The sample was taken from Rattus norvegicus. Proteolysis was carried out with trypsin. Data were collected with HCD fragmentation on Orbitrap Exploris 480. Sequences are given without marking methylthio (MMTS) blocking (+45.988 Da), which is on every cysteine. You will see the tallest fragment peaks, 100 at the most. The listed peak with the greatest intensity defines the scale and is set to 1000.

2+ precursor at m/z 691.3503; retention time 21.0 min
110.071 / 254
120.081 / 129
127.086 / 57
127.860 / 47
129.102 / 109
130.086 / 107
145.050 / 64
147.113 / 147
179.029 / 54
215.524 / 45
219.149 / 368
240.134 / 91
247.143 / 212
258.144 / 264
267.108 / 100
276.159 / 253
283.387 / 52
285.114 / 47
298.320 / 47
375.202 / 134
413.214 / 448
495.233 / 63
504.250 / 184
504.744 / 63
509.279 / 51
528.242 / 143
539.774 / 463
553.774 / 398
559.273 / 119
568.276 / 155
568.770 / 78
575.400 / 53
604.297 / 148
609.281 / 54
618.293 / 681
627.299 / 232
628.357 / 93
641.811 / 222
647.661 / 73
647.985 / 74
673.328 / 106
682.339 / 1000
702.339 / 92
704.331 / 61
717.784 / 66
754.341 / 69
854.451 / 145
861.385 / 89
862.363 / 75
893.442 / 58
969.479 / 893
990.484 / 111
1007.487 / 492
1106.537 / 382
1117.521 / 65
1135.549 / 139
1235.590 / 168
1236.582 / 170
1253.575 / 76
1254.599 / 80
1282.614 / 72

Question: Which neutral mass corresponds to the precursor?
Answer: 1380.686 Da, which is the difference m/z − 1.00728 multiplied by 2.

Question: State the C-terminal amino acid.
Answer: Lysine, i.e. K.

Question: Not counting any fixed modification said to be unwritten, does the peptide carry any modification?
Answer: Modifications to report: none.

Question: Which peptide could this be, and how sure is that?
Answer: VFQPRPEDHEK 0.99

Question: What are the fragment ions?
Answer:
682.339: p-18(2+)
969.479: b8
618.293: b10(2+)
1007.487: y8
413.214: y3
553.774: b9(2+)
1106.537: b9
219.149: a2
258.144: y2-18
110.071: immonium H
276.159: y2
641.811: y10(2+)
247.143: b2
504.250: y8(2+)
1235.590: b10
568.276: y9(2+)
147.113: y1
854.451: b7
528.242: y4
1135.549: y9
375.202: b3
120.081: immonium F
559.273: y9-18(2+)
129.102: y1-18
130.086: y1-17
267.108: int. HE
628.357: b5
1282.614: y10
754.341: y6
609.281: b10-18(2+)

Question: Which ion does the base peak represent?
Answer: At m/z 682.339: p-18(2+), corresponding to the whole peptide after loss of water.

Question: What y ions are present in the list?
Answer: y1, y2, y3, y4, y6, y8, y9 and y10.

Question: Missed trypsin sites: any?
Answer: None were missed.